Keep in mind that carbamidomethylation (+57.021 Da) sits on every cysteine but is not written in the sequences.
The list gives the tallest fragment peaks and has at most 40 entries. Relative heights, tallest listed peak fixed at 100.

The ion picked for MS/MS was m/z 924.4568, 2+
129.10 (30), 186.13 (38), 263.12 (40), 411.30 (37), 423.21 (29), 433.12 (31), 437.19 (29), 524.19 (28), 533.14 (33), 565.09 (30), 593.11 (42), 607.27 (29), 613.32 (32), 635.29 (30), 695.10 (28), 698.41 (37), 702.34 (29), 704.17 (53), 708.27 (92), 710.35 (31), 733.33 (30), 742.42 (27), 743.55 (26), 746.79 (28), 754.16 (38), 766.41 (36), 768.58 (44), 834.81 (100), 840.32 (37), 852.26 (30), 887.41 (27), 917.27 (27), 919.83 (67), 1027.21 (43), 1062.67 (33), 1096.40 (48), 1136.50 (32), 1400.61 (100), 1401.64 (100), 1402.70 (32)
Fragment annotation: {"433.12": "y4", "635.29": "y6 +DS", "1400.61": "y13", "263.12": "b2 +DM(ox)", "607.27": "b11²⁺", "708.27": "b13²⁺ +DS", "129.10": "y1-H2O", "742.42": "b7-NH3", "840.32": "b8-H2O", "1401.64": "y13 M+1"}
Top hit: DM(ox)GKPVDVLEIDSNATK - 0.90
Theoretical neutral mass: 1846.8982 Da; Cleavages seen: 4 of 16; Protein: Phosphoribulokinase/uridine kinase (Tery_1845, Q114H3); Location: 231-247; Taxon: Trichodesmium erythraeum; Observed mass: 1846.899 Da

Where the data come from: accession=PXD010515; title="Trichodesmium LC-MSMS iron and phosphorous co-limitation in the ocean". Sample origin: Trichodesmium erythraeum IMS101. Recorded for this sample: strain: IMS101. Digestion: trypsin. Instrument | Orbitrap Fusion. Fragment m/z values are accurate only to about 0.5.